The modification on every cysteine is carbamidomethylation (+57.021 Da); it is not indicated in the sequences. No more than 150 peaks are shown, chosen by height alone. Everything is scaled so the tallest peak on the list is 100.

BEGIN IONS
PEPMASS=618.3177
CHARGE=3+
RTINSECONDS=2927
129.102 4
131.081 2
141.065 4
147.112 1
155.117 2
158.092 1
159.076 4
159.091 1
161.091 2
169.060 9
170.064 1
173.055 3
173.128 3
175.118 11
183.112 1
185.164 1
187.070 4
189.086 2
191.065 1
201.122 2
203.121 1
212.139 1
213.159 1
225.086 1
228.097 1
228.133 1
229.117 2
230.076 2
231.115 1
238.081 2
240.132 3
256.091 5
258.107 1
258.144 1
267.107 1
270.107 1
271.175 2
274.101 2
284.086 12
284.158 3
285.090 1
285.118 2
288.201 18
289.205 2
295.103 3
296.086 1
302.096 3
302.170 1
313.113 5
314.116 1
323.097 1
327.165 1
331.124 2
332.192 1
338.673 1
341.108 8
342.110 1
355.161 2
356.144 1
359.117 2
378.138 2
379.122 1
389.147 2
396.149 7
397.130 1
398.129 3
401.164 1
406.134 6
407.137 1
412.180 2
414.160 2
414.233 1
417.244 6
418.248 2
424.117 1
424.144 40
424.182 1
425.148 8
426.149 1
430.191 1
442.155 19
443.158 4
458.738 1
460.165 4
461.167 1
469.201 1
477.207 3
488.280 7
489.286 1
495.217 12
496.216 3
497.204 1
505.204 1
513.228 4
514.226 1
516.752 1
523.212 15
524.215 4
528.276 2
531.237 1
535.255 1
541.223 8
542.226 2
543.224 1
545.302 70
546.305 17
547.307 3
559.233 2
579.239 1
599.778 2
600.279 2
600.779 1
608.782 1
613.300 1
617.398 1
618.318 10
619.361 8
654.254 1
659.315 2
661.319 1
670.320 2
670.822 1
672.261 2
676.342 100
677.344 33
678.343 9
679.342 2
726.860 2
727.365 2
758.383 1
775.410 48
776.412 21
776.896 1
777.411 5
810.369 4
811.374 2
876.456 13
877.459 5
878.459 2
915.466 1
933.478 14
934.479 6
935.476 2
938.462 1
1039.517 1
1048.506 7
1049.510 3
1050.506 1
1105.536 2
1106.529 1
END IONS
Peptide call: TSLVLNWTKPEHDGGAK (90%)
Formula: C82H129N23O26
Calculated mass: 1851.9479 Da
Intensity explained: 8%
Cleavages seen: 11 of 16
Precursor neutral mass: 1851.931 Da
Identified fragments: 129.102 (y1-H2O); 147.112 (y1); 159.091 (imm(W)); 161.091 (a2); 189.086 (b2); 201.122 (y2-NH3); 258.144 (y3-NH3); 284.158 (b3-H2O); 302.170 (b3); 332.192 (y4); 430.191 (y5-NH3); 613.300 (y11++); 618.318 (p+++); 661.319 (y12-H2O++); 670.320 (y12++); 670.822 (y12++ isotope); 726.860 (y13++); 727.365 (y13++ isotope); 810.369 (y8); 811.374 (y8 isotope); 876.456 (y16++); 938.462 (y9); 1039.517 (y10)

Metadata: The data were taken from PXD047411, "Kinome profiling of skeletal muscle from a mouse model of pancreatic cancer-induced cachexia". Sample source (organism): Mus musculus. Enzymatic digestion was performed using trypsin. Recorded with HCD fragmentation (instrument: Q Exactive HF).